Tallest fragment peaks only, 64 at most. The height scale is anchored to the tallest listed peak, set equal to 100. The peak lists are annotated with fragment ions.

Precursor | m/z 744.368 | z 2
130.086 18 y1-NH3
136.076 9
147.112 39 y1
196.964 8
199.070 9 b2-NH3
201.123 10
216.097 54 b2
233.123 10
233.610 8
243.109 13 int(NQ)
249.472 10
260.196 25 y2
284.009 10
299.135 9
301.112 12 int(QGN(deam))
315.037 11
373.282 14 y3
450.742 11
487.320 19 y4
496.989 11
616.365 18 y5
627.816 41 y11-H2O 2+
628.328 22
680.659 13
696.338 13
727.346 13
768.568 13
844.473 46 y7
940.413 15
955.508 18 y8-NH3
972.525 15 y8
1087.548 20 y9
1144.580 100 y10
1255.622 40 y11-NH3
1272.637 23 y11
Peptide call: TNQGN(deam)QDLENLIK, 0.98
PTMs: deamidation on N5
Molecular formula: C61H102N18O25
Theoretical neutral mass: 1486.7264 Da
Bond coverage: 10 of 12
Taxon: Homo sapiens
Measured neutral mass: 1486.721 Da

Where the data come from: The sample was taken from Homo sapiens. The protease here was trypsin. Fragmentation was carried out by HCD.